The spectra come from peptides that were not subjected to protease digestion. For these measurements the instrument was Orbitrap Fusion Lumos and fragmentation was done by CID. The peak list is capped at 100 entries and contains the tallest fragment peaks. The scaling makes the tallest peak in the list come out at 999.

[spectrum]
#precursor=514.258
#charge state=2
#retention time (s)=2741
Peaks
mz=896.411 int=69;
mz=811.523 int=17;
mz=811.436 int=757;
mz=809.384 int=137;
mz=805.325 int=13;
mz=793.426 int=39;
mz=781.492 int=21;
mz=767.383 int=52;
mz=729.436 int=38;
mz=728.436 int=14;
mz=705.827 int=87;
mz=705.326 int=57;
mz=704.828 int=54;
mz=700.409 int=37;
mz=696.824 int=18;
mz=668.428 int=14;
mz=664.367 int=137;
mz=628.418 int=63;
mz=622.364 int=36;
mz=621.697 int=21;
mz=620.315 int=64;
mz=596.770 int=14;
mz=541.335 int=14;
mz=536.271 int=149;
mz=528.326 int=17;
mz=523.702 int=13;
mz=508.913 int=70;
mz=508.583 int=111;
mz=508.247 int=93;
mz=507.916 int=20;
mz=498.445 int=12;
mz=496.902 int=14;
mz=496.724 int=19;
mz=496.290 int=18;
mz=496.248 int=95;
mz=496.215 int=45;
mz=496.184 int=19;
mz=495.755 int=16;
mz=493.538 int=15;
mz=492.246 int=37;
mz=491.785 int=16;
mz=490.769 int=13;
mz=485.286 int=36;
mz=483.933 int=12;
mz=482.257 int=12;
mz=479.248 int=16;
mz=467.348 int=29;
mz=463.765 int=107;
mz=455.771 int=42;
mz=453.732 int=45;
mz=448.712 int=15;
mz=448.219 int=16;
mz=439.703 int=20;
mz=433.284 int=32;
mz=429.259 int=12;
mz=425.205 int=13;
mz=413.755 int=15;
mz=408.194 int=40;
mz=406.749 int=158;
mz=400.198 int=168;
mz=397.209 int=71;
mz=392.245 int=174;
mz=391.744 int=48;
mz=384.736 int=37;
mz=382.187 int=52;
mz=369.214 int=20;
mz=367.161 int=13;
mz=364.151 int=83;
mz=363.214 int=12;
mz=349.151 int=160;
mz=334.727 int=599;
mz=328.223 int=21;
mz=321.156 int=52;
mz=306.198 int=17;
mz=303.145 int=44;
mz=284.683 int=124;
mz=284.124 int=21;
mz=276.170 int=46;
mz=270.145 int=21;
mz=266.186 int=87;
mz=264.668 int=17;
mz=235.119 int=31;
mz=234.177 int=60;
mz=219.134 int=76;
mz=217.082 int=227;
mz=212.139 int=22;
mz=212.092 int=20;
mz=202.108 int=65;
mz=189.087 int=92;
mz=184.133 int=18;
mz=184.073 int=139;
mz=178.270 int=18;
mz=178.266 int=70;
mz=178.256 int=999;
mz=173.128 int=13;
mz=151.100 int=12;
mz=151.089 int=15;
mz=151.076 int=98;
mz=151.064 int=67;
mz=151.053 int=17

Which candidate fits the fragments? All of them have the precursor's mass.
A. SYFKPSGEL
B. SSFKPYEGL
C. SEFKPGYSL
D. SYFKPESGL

Answer C: SEFKPGYSL.

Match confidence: near certain, 99%
Peak assignments: a_2 at 189.087; b_2 at 217.082; y_2 at 219.134; b_3 at 364.151; b_8-H2O^2 at 439.703; b_8^2 at 448.712; b_4 at 492.246; y_5 at 536.271; y_6 at 664.367; y_7-H2O at 793.426; b_7 at 809.384; y_7 at 811.436; b_8 at 896.411